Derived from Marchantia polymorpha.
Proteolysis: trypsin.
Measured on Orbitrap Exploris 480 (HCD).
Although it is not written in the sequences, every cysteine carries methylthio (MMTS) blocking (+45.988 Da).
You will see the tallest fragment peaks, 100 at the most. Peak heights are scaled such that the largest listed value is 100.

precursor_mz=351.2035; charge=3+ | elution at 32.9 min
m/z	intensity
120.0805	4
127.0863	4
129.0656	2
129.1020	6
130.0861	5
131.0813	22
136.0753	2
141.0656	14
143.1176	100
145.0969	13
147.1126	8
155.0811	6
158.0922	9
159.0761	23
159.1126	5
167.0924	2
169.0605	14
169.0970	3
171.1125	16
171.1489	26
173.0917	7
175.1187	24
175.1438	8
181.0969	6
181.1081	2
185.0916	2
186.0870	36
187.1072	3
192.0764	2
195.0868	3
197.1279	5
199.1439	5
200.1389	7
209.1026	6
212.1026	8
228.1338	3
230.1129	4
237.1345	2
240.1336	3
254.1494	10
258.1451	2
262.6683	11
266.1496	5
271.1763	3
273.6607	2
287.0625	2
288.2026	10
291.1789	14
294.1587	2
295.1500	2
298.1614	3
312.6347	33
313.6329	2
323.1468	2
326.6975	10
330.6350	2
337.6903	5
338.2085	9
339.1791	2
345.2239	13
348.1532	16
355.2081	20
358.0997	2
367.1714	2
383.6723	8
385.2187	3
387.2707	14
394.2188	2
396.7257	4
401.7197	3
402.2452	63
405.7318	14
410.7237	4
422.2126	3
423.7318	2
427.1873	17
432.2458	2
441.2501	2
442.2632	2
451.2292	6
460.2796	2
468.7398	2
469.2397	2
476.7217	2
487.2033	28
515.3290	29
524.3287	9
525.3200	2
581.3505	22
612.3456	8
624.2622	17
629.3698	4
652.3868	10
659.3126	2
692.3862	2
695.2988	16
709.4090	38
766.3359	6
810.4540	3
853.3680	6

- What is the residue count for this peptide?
  11 residues.

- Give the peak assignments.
  143.1176 -> a2 | 709.4090 -> y7 | 186.0870 -> internal GAG | 175.1187 -> y1 | 581.3505 -> y5 | 355.2081 -> y7(2+) | 171.1125 -> b2 | 291.1789 -> y5(2+) | 405.7318 -> y8(2+) | 387.2707 -> y3 | 262.6683 -> y4(2+) | 288.2026 -> y2 | 326.6975 -> y6(2+) | 652.3868 -> y6 | 524.3287 -> y4 | 158.0922 -> y1-17 | 212.1026 -> internal ATG-18 | 230.1129 -> internal ATG | 396.7257 -> y8-18(2+) | 810.4540 -> y8 | 271.1763 -> y2-17 | 441.2501 -> y9(2+) | 323.1468 -> internal GAGH | 432.2458 -> y9-18(2+) | 692.3862 -> y7-17

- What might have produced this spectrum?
  GIATGAGHVIR
Conf.: firm

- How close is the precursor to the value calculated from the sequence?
  Theoretical m/z 351.2051; mass error -4.5 ppm.

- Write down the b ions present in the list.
  b2.

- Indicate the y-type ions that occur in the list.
  y1, y2, y3, y4, y5, y6, y7, y8 and y9.

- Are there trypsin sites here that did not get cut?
  Count: 0.